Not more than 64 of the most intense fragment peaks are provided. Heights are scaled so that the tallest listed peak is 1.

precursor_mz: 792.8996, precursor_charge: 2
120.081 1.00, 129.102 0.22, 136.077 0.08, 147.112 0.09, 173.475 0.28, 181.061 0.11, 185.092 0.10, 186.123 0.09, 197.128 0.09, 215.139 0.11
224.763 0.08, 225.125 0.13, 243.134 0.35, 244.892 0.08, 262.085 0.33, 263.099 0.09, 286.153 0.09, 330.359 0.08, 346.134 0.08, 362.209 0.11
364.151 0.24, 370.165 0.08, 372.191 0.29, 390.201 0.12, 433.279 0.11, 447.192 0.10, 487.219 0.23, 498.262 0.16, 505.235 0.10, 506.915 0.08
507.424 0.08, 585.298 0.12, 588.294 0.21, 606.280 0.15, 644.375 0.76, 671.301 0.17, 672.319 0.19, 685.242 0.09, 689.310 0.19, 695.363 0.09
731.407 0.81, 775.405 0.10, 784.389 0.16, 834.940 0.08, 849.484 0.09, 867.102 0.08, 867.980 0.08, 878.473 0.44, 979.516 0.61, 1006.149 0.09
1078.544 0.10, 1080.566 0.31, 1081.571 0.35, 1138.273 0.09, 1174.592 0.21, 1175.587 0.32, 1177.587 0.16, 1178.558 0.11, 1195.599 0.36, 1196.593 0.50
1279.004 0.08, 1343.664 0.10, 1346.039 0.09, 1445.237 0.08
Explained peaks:
y1 +K: 147.11
y4 +TGK: 433.28
y6 +PN: 644.38
y7 +S: 731.41
y8 +F: 878.47
y9 +T: 979.52
y10 +T: 1080.57
y11 +D: 1195.60
b2 +[Formyl]-LT: 243.13
b3 +F: 390.20
b4 +D: 505.24
b5 +T: 606.28
y1-H2O: 129.10
y11-H2O: 1177.59
y11-NH3: 1178.56
b2-H2O: 225.13
b3-H2O: 372.19
b4-H2O: 487.22
b6-H2O: 689.31
a2: 215.14
a3: 362.21
precursor-NH3²⁺: 784.39
int. SP: 185.09
int. GK: 186.12
int. TFD: 364.15
imm F: 120.08
y10 M+1: 1081.57
y11 M+1: 1196.59
Putative IDs: {"[Formyl]-LTFDTTFSPNTGKK": "80%", "LT[Formyl]FDTTFSPNTGKK": "5%", "another sequence or form": "15%"}
Same sequence; the site is what is uncertain.

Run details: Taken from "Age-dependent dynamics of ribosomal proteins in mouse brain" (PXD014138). The biological source of the sample is Mus musculus. Experimental condition: strain: CD-1 IGS. Cleaved with trypsin. What were the spectra measured on? Orbitrap Fusion.